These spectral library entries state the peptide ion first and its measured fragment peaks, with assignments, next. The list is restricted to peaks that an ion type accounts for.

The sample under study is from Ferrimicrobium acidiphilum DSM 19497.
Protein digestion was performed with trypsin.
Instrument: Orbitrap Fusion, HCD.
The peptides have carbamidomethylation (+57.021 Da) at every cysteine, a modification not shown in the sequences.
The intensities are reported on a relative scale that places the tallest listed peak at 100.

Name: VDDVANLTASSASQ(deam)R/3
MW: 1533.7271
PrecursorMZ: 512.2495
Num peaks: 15
175.119 14 y(1)
186.088 11 internal-AN
187.107 16 a(2)
215.103 23 b(2)
330.132 27 b(3)
391.196 24 y(3)
462.232 28 y(4)
549.265 62 y(5)
614.282 26 b(6)
636.297 94 y(6)
689.318 11 y(7)-H2O
707.334 100 y(7)
710.344 10 b(7)-NH3
727.363 24 b(7)
808.382 49 y(8)
Reliability: high

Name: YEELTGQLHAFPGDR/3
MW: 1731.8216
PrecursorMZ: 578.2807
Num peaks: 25
175.119 11 y(1)
215.138 6 internal-LT
265.118 68 a(2)
287.133 4 internal-TGQ
293.113 44 b(2)
400.198 7 y(7)²⁺
422.156 18 b(3)
444.221 26 y(4)
512.259 5 y(9)-NH3²⁺
549.279 29 y(10)²⁺
590.792 5 y(11)-H2O²⁺
591.289 20 y(5)
599.803 69 y(11)²⁺
647.335 6 y(12)-H2O²⁺
656.345 57 y(12)²⁺
662.327 27 y(6)
711.859 35 y(13)-H2O²⁺
720.866 100 y(13)²⁺
776.379 13 y(14)-H2O²⁺
776.883 17 y(14)-H2O²⁺ 13C
785.389 28 y(14)²⁺
785.889 35 y(14)²⁺ 13C
799.386 30 y(7)
912.466 15 y(8)
1097.547 6 y(10)
Reliability: high